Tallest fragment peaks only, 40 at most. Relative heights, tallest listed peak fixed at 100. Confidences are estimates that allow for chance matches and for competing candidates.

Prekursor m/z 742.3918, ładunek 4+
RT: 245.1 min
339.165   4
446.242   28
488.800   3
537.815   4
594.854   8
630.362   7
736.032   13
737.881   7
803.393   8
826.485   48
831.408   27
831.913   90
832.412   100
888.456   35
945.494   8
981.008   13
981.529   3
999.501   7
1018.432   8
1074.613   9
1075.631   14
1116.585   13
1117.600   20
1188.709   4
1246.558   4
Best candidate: WREMTQGEIDILAAEVGLQPVALPAMK (confidence 0.60)
Observed mass: 2965.538 Da
Annotated peaks: y4+ (446.24), y6+ (630.36), prec-H2O++++ (737.88), y8+ (826.49), b8+ (1018.43), b10+ (1246.56)

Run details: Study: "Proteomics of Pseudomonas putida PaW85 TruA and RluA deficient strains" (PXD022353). Sample from Pseudomonas putida KT2440. The study asks how loss of the tRNA pseudouridine synthases TruA or RluA changes the proteome of Pseudomonas putida, in relation to an elevated mutation frequency. Wild-type, truA deletion and rluA deletion strains were grown in three independent cultures each to mid-log phase and compared by label-free whole-cell proteomics. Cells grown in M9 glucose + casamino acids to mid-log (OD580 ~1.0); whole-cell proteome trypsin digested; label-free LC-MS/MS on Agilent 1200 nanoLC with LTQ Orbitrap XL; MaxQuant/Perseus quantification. Conditions of this sample: strain: PaW85 (KT2440 isogenic); material: whole cells; genotype: truA deletion; medium: M9 glucose + casamino acids; time: mid-log phase. Digestion: trypsin. The mass spectrometer used for acquisition was LTQ Orbitrap XL.